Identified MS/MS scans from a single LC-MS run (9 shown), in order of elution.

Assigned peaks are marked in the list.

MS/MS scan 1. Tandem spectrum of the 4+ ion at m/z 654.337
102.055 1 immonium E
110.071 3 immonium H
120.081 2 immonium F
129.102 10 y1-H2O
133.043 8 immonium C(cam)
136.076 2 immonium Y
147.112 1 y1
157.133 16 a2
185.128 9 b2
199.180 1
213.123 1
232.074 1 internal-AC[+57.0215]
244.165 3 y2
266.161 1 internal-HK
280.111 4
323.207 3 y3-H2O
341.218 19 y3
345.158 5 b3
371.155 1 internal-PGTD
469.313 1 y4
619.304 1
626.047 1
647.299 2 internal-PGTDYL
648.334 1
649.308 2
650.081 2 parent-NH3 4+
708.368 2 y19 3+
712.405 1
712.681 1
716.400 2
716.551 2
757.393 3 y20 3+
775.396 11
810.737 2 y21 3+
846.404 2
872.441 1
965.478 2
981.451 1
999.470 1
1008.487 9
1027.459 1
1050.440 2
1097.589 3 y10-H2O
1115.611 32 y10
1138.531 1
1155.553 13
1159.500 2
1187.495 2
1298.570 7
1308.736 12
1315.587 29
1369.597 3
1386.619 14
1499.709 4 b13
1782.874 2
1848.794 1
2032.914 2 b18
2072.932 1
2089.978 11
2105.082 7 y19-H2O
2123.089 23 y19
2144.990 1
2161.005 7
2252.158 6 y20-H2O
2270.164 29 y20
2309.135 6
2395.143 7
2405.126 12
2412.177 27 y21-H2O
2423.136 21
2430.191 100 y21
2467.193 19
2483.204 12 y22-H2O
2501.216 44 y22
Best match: LAC[+57.0215]FGTQREGNHKPGTDYLKPPK 90%
Calculated monoisotopic mass: 2613.3122 Da; Protein: Arginase-1 (Arg1, Q61176)

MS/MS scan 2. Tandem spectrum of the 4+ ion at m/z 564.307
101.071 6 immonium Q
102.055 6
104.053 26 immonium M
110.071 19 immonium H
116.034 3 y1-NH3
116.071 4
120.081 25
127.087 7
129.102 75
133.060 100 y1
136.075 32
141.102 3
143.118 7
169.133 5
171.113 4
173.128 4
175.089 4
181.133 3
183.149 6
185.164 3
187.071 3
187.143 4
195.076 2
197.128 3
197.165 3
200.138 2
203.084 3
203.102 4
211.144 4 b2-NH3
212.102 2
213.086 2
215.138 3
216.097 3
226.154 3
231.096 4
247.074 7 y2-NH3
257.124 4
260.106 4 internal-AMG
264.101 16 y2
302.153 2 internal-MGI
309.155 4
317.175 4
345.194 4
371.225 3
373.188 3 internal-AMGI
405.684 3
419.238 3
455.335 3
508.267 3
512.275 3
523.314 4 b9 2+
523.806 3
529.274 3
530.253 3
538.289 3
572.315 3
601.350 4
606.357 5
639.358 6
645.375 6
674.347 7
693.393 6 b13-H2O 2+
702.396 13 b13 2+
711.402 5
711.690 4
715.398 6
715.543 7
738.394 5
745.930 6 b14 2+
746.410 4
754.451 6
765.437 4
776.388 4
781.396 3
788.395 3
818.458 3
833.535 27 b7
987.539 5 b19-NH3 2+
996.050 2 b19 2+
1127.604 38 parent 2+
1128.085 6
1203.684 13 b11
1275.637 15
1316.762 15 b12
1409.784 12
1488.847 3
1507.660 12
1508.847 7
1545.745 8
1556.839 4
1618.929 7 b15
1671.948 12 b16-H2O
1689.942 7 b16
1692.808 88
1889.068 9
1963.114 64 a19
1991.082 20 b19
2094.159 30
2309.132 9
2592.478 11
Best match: KVLKQVHPDTGISSKAMGIMN 99%
Calculated monoisotopic mass: 2253.1973 Da

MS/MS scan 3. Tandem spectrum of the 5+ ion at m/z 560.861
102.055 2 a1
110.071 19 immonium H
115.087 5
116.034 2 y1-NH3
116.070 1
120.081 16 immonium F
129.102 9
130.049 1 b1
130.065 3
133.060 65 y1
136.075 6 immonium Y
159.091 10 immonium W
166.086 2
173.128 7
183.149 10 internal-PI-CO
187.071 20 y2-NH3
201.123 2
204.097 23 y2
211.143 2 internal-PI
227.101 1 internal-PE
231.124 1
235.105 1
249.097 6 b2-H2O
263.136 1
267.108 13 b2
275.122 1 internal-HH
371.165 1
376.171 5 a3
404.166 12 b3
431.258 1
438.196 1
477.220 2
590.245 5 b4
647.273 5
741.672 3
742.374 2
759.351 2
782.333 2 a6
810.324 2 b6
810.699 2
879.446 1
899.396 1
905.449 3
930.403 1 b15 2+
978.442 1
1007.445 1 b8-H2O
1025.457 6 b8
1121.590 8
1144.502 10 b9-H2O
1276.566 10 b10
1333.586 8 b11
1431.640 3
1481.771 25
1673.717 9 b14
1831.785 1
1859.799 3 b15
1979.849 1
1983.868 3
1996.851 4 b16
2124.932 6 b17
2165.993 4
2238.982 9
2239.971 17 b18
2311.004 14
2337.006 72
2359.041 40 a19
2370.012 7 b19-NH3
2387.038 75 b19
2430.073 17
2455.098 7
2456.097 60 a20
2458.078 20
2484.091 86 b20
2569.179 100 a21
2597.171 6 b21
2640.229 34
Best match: [+42.0106]-SHHWGYSKHNGPENWHKDFPIAN 99%
Calculated monoisotopic mass: 2799.2691 Da

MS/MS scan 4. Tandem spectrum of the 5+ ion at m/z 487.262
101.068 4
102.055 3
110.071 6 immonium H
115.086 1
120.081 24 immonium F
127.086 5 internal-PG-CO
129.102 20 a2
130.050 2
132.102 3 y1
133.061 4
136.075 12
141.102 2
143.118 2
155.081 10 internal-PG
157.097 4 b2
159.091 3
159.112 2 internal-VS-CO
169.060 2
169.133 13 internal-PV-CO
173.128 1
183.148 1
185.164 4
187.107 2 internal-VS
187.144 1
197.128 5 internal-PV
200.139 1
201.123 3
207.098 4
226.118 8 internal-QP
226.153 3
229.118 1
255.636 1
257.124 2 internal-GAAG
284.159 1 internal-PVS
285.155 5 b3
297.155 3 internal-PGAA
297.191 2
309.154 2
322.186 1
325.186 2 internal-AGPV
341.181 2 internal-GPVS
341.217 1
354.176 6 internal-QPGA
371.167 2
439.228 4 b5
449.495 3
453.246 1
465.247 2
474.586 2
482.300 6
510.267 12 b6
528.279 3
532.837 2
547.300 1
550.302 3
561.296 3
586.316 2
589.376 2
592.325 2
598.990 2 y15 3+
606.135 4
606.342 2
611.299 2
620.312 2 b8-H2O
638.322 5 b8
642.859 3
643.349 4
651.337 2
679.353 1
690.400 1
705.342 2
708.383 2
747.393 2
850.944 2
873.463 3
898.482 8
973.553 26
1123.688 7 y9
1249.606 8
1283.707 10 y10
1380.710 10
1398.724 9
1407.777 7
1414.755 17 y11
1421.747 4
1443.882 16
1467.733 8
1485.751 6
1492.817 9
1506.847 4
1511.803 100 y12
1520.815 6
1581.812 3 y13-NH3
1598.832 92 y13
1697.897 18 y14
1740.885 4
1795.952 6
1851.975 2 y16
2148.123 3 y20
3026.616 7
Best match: VGQPGAAGPVSPMC[+57.0215]PGRIRHFKI 99%
Calculated monoisotopic mass: 2431.2729 Da; Protein: Alpha-2-HS-glycoprotein (Ahsg, P29699)

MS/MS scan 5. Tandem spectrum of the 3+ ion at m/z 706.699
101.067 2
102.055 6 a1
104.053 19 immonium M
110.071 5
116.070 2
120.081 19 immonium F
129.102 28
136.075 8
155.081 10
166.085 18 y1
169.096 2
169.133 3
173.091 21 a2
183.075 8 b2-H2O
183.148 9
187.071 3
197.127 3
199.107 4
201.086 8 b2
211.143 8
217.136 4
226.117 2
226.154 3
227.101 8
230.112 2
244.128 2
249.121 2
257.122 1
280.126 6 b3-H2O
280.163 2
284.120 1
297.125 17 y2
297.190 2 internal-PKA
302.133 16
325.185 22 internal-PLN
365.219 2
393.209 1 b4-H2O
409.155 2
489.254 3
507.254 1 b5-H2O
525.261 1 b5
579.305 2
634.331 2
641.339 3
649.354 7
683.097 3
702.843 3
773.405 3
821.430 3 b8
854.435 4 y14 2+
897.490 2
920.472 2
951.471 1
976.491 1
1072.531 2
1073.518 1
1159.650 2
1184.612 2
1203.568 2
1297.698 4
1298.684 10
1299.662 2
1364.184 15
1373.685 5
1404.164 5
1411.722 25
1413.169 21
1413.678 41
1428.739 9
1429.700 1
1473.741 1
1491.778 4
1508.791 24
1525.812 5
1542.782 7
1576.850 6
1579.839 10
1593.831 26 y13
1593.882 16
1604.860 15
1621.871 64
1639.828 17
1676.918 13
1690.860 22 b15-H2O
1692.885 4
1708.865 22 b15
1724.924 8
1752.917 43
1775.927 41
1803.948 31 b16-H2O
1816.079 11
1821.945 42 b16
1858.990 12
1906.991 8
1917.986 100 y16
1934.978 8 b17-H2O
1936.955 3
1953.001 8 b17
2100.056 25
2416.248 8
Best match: EAPLNPKANREKMTQIMF 90%
Calculated monoisotopic mass: 2117.0762 Da

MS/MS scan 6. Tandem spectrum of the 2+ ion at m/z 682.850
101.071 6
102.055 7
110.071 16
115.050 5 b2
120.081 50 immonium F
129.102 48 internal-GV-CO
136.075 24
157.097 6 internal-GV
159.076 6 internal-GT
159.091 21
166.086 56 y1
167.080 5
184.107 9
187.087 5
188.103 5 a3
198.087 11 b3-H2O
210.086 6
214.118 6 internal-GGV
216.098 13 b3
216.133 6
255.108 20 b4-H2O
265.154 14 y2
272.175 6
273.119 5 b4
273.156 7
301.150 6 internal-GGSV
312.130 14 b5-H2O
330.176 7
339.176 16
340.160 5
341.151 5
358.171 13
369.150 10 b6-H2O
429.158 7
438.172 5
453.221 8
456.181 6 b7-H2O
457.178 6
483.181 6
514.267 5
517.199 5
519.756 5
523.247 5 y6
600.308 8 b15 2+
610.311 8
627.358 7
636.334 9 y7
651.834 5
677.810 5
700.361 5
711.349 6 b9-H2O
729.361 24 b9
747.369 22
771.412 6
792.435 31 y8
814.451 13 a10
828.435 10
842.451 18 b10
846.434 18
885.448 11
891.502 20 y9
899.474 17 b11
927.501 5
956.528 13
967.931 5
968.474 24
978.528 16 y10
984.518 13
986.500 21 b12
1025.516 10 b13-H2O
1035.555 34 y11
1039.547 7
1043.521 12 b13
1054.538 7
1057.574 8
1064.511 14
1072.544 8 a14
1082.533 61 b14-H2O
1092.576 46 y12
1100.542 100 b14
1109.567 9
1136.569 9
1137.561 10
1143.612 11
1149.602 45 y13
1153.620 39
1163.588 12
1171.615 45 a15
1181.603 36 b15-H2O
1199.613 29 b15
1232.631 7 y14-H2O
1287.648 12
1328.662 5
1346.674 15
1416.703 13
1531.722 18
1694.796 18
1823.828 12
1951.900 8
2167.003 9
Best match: GGTGGGSVRIGSGGVF 99%
Calculated monoisotopic mass: 1363.6844 Da; Protein: Keratin, type I cytoskeletal 19 (Krt19, P19001)
Apparently also in the isolation window: QMWISKQEYDESGPSIVHRKC[+57.0215]F/4 at m/z 682.08, with 610.31 [y4], 747.37 [y5], 846.43 [y6], 1143.61 [y9], 1416.70 [y12], 1531.72 [y13], 1694.80 [y14], 1823.83 [y15], 1951.90 [y16]

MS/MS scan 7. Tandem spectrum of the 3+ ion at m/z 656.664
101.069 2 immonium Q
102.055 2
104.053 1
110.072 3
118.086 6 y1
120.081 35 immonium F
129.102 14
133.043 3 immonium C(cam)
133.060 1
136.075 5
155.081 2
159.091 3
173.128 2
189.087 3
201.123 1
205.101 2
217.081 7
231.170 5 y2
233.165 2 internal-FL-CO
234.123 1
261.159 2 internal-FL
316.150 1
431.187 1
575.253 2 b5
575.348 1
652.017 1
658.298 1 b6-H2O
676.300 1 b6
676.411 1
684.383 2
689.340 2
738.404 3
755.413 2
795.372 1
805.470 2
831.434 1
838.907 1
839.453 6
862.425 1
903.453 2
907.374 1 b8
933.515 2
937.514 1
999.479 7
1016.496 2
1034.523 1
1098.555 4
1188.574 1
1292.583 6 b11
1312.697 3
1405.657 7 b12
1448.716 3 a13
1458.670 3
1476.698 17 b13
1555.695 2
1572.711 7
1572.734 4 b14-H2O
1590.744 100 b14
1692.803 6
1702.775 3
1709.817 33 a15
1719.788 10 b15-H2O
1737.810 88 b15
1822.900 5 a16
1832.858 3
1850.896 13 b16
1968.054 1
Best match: KC[+57.0215]NTATC[+57.0215]ATQRLANFLV 99%
Calculated monoisotopic mass: 1966.9717 Da; Protein: Islet amyloid polypeptide (Iapp, P12968)

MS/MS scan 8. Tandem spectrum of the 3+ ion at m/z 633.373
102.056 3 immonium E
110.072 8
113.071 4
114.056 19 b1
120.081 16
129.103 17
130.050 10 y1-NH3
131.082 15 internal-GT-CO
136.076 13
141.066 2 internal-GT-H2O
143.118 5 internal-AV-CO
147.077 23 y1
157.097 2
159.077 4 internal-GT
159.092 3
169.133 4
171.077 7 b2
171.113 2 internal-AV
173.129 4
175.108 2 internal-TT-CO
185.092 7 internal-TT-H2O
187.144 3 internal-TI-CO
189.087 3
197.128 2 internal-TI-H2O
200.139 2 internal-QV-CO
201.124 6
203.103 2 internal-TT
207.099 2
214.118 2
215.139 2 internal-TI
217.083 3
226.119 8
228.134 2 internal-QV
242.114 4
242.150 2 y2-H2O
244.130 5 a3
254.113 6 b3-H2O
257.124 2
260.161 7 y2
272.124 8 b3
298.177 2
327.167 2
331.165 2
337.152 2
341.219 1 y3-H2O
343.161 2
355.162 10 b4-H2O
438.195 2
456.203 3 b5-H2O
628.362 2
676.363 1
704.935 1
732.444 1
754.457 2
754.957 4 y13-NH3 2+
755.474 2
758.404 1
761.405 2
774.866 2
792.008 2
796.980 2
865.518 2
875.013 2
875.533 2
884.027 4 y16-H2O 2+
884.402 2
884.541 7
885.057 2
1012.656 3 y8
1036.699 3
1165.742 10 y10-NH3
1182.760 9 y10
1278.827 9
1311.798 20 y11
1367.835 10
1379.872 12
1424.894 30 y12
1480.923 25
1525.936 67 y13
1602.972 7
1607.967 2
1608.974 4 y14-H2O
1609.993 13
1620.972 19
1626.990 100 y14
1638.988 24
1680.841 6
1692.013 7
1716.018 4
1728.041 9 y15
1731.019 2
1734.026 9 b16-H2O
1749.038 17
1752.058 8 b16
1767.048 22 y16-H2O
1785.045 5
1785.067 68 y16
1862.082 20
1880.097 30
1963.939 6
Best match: [+42.0106]-AGTTTIEAVKRKIQVLQ 99%
Calculated monoisotopic mass: 1897.0997 Da; Protein: Tropomyosin 3, related sequence 7 (Tpm3-rs7, D3Z2H9)

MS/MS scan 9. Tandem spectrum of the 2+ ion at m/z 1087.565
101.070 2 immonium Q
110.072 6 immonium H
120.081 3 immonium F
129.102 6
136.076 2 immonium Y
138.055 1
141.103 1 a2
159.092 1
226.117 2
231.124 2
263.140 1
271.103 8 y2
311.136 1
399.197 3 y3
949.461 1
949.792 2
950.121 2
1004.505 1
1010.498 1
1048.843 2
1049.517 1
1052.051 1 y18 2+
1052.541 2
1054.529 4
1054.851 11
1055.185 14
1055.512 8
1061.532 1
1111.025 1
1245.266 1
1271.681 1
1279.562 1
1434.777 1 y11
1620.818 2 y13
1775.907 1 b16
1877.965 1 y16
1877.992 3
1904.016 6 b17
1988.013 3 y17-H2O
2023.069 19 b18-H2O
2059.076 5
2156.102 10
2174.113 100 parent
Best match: APQGSLGEYLFERLTLKHD 90%
Calculated monoisotopic mass: 2173.1168 Da

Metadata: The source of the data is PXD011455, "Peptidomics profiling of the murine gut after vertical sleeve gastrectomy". Species: Mus musculus. The study asks whether raised plasma GLP-1 and PYY after bariatric surgery come from changes in gut hormone production. Peptides were profiled in stomach, intestinal regions and pancreas of mice after vertical sleeve gastrectomy or sham surgery. The sample: extract: 80% acetonitrile supernatant, HLB solid phase extraction, reduced and alkylated peptides. No protease was used to prepare these peptides. The measurements were made on Q Exactive.